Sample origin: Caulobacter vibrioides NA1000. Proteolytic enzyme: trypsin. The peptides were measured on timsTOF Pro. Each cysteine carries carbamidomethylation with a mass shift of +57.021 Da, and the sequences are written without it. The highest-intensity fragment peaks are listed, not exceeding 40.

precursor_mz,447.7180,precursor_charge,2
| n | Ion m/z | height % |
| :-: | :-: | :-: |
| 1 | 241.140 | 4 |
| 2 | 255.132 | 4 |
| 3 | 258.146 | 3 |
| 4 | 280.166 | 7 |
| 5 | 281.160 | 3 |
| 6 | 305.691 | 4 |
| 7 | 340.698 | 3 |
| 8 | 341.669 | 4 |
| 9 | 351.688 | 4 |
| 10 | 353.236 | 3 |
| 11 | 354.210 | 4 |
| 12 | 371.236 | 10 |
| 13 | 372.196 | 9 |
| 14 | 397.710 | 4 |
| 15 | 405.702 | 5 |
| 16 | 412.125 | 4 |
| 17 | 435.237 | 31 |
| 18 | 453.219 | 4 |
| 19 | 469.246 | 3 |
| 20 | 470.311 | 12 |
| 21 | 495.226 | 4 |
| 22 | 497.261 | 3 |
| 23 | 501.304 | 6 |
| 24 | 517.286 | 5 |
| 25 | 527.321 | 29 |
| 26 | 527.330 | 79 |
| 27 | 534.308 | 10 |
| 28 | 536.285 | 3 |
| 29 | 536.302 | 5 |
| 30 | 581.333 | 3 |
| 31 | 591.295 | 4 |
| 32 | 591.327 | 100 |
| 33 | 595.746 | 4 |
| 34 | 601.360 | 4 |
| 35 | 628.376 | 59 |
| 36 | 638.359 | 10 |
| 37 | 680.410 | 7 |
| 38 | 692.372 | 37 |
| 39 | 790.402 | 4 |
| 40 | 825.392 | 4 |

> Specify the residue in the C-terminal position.
Arginine [R].

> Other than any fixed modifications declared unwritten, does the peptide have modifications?
Yes. Modification list: oxidation on M6.

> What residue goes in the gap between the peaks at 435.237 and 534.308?
They sit 99.071 apart, and that matches valine (V) (residue mass 99.068).

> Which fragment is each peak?
435.237: y3; 534.308: y4; 591.327: y5; 692.372: y6; 470.311: y4-CH4SO; 517.286: y4-NH3; 527.330: y5-CH4SO; 628.376: y6-CH4SO; 258.146: internal-TGV

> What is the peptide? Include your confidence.
DSTGVM[Oxidation]IR (95%)

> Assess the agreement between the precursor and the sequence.
m/z calculated: 447.7211. Resulting error: -6.9 ppm.

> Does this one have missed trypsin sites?
Missed cleavages: none.